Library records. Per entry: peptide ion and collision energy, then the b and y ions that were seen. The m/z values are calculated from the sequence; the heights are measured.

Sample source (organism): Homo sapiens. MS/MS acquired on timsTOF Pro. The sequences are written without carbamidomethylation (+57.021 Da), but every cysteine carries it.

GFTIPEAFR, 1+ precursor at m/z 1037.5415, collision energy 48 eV
306.145; 873 <b3>
322.187; 126 <y2>
393.224; 569 <y3>
516.282; 303 <b5>
619.320; 999 <y5>
732.404; 126 <y6>
833.452; 658 <y7>

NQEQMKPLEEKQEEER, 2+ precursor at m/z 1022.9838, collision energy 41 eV
433.204; 269 <y3>
500.210; 258 <b4>
562.247; 129 <y4>
631.250; 999 <b5>
690.305; 118 <y5>
759.345; 644 <b6>
818.400; 365 <y6>
947.443; 419 <y7>

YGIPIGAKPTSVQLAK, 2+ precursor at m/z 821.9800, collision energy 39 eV
431.229; 999 <b4>
601.334; 902 <b6>
672.372; 161 <b7>
800.466; 370 <b8>
843.493; 161 <y8>
897.519; 354 <b9>
1042.625; 177 <y10>
1099.647; 660 <y11>
1312.726; 596 <b13>

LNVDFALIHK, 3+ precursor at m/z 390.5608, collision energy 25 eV
228.134; 213 <b2>
284.172; 582 <y2>
327.203; 116 <b3>
364.726; 737 <y6++>
397.256; 466 <y3>
442.230; 107 <b4>
510.340; 999 <y4>
512.285; 446 <b9++>
581.377; 727 <y5>
660.335; 679 <b6>
728.445; 456 <y6>
843.472; 388 <y7>
942.541; 155 <y8>

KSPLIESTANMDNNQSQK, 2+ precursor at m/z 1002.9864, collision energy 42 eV
539.355; 370 <b5>
604.305; 999 <y5>
668.398; 204 <b6>
833.375; 740 <y7>
927.515; 962 <b9>
1078.458; 666 <y9>
1337.575; 407 <y12>

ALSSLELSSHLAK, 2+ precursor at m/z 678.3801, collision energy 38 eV
218.150; 278 <y2>
272.160; 358 <b3>
331.234; 91 <y3>
468.293; 363 <y4>
472.277; 431 <b5>
555.325; 511 <y5>
601.319; 431 <b6>
642.357; 500 <y6>
714.403; 397 <b7>
755.441; 999 <y7>
884.484; 488 <y8>
997.568; 62 <y9>
1025.526; 125 <b10>
1084.600; 159 <y10>
1171.632; 272 <y11>
1209.647; 170 <b12>

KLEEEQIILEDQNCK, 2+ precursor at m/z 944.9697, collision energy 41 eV
242.186; 242 <b2>
307.143; 230 <y2>
371.229; 326 <b3>
421.186; 644 <y3>
500.271; 298 <b4>
549.245; 785 <y4>
629.314; 334 <b5>
664.272; 947 <y5>
757.373; 463 <b6>
793.315; 922 <y6>
870.457; 532 <b7>
906.399; 999 <y7>
983.541; 580 <b8>
1019.483; 649 <y8>
1096.625; 326 <b9>
1132.567; 500 <y9>
1225.667; 101 <b10>
1260.625; 137 <y10>
1340.694; 278 <b11>
1389.668; 214 <y11>
1468.753; 113 <b12>
1518.710; 40 <y12>
1647.753; 97 <y13>

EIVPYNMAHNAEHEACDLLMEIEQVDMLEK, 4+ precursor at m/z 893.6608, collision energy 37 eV
243.134; 579 <b2>
276.155; 178 <y2>
342.202; 707 <b3>
389.239; 99 <y3>
520.280; 435 <y4>
552.784; 267 <y9++>
585.274; 129 <b10++>
617.305; 69 <y10++>
635.307; 999 <y5>
682.825; 49 <y11++>
685.314; 242 <b12++>
734.375; 722 <y6>
753.843; 129 <b13++>
847.402; 119 <b7>
853.883; 158 <b15++>
862.434; 653 <y7>
918.439; 109 <b8>
933.898; 237 <b16++>
991.412; 460 <b17++>
991.477; 717 <y8>
1047.954; 396 <b18++>
1055.498; 49 <b9>
1102.008; 99 <y18++>
1104.496; 480 <b19++>
1104.561; 321 <y9>
1170.016; 302 <b20++>
1233.603; 287 <y10>
1234.538; 277 <b21++>
1240.578; 143 <b11>
1291.080; 203 <b22++>
1355.601; 104 <b23++>
1364.644; 237 <y11>
1477.728; 104 <y12>

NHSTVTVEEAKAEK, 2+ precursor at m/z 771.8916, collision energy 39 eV
252.109; 999 <b2>
276.155; 260 <y2>
339.141; 333 <b3>
347.193; 692 <y3>
440.189; 323 <b4>
475.287; 421 <y4>
539.257; 697 <b5>
546.325; 603 <y5>
640.305; 375 <b6>
675.367; 343 <y6>
739.373; 57 <b7>
804.410; 375 <y7>
868.416; 297 <b8>
903.478; 219 <y8>
997.458; 182 <b9>
1004.526; 520 <y9>
1068.496; 104 <b10>
1103.594; 229 <y10>
1196.591; 166 <b11>
1204.642; 203 <y11>
1291.674; 302 <y12>